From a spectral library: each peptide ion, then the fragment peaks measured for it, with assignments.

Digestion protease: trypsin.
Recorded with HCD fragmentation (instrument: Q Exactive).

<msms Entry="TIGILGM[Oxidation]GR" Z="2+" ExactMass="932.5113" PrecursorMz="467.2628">
<mass>791.437 777.424 761.401 721.372 719.384 704.374 678.356 662.364 655.388 650.358 639.178 628.362 589.358 549.280 502.777 485.282 460.312 436.195 409.220 399.227 396.224 382.723 382.227 372.199 365.226 355.170 347.227 314.134 302.098 272.160 246.182 246.156 245.077 235.117 231.124 228.171 215.139 215.117 214.118 208.421 201.123 197.128 187.144 186.123 185.165 185.091 175.118 173.129 173.056 171.113 158.093 157.134 147.112 147.045 143.118 142.123 136.076 130.086 129.102 127.050 120.081 116.071 112.087 110.071</mass>
<h>6 2 7 3 26 4 4 4 60 3 3 5 3 13 3 21 4 10 5 2 8 3 9 9 3 2 10 3 4 17 5 3 4 3 5 3 17 3 3 4 6 5 100 2 3 2 15 7 3 4 3 2 14 3 13 5 8 8 15 3 11 2 2 13</h>
<ion>"" "" "" "" "y7" "" "" "y6" "y7-CH4SO" "" "" "" "" "y5" "" "y5-CH4SO" "" "y4" "" "" "" "" "" "y4-CH4SO" "" "" "" "" "" "b3" "" "" "" "" "" "" "b2" "" "" "" "" "b2-H2O" "a2" "" "" "" "y1" "" "" "" "y1-NH3" "" "" "" "" "" "" "" "" "" "" "" "imm R-NH3" ""</ion>
</msms>
Match confidence: near certain

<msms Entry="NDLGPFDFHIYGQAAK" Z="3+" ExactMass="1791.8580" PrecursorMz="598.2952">
<mass>1296.637 1233.553 1162.520 1149.550 1034.523 1000.616 977.457 888.462 887.482 816.491 814.386 786.393 750.414 725.856 701.303 697.350 649.827 648.815 644.278 637.330 575.287 536.247 474.265 444.743 444.237 417.176 400.163 360.153 343.161 326.133 325.147 308.124 302.151 298.141 296.123 289.187 285.133 284.125 281.113 245.128 238.118 230.076 218.150 217.133 213.050 212.066 202.082 201.123 200.140 199.180 185.056 184.071 171.112 167.045 157.060 155.081 147.113 143.045 136.075 130.086 129.102 127.087 120.081 110.072</mass>
<h>6 6 6 10 13 7 5 10 31 6 9 7 29 27 13 16 6 9 8 44 8 5 22 7 7 9 6 21 24 10 6 5 5 7 5 16 13 9 6 6 5 100 20 11 8 10 40 12 6 5 17 33 6 9 9 24 31 8 9 21 21 16 22 16</h>
<ion>"y11" "" "" "" "" "" "" "" "y8" "" "" "" "y7" "y13++" "" "y12++" "" "y11++" "int(PFDFH)" "y6" "y10++" "" "y5" "y8++ iso1" "y8++" "int(GPFD)" "int(DFH)" "int(PFD)" "b3" "b3-NH3" "b3-H2O" "" "int(GPF)" "" "" "y3" "int(FH)" "" "" "int(PF)" "" "b2" "y2" "int(PF-CO)" "b2-NH3" "b2-H2O" "a2" "y2-NH3" "y2-H2O" "" "" "" "int(LG)" "" "" "int(GP)" "y1" "" "imm Y" "y1-NH3" "y1-H2O" "int(GP-CO)" "imm F" "imm H"</ion>
</msms>
Match confidence: near certain

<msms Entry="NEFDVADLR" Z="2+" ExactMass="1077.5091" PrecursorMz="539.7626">
<mass>974.456 866.442 850.458 849.456 835.429 688.361 632.375 610.365 592.276 573.335 474.266 445.213 422.239 418.033 417.035 403.230 391.162 386.204 374.132 362.026 357.108 347.974 332.124 301.058 300.062 299.060 292.129 288.202 286.142 271.176 263.103 244.092 229.118 227.175 226.082 216.097 215.138 211.144 201.123 199.180 199.071 198.087 187.144 187.108 185.164 185.055 181.097 181.060 175.119 171.077 169.053 168.056 167.055 158.092 157.060 147.113 143.118 136.075 133.060 130.086 129.102 129.066 120.081 110.072</mass>
<h>11 12 12 6 45 35 9 6 3 30 17 4 3 8 3 7 5 3 6 3 4 3 5 22 16 11 4 100 5 5 3 29 4 4 20 41 6 3 5 18 19 4 40 4 4 8 3 10 20 7 3 4 7 5 6 3 5 18 5 4 10 4 28 4</h>
<ion>"" "" "" "" "y7" "y6" "" "" "" "y5" "y4" "" "" "" "" "y3" "b3" "y3-NH3" "b3-NH3" "" "" "" "" "" "" "" "" "y2" "int(DVA)" "y2-NH3" "int(FD)" "b2" "int(DL)" "" "b2-H2O" "a2" "" "" "int(DL-CO)" "" "" "" "" "" "" "" "" "" "y1" "" "" "" "" "y1-NH3" "" "" "" "" "" "" "" "" "imm F" ""</ion>
</msms>
Match confidence: near certain

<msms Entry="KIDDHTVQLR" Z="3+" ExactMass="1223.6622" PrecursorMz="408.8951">
<mass>755.413 731.402 702.303 674.384 630.318 616.377 603.345 588.318 587.274 580.325 548.789 539.784 530.782 516.239 515.330 514.305 492.249 488.317 483.243 474.234 455.219 453.210 425.729 416.261 399.237 397.209 377.222 375.235 368.215 368.119 315.665 312.122 301.129 296.640 291.155 289.187 288.202 282.642 276.166 253.093 240.134 234.144 228.133 218.149 207.112 201.123 197.164 187.071 175.119 173.128 159.076 158.092 147.113 145.061 143.118 141.066 136.076 130.086 129.102 120.081 117.066 115.087 112.087 110.071</mass>
<h>17 13 12 17 14 82 39 11 14 10 23 34 15 11 76 13 24 29 31 17 13 14 24 56 39 12 21 22 51 11 19 10 13 12 14 13 11 29 42 22 11 15 11 16 17 18 26 15 79 18 17 22 41 35 27 21 28 22 93 19 12 10 10 100</h>
<ion>"" "" "" "" "" "y5" "" "" "" "" "y9++" "y9-H2O++" "" "" "y4" "" "y8++" "" "y8-H2O++" "" "" "int(DHTV)" "y7-H2O++" "y3" "y3-NH3" "" "y6++" "" "y6-H2O++" "int(DDH)" "" "" "" "b5-NH3++" "" "" "y2" "" "" "int(DH)" "" "" "int(VQ)" "" "" "int(TV)" "" "" "y1" "int(TV-CO)" "" "y1-NH3" "" "" "" "" "" "" "" "" "" "" "imm R-NH3" "imm H"</ion>
</msms>
Match confidence: near certain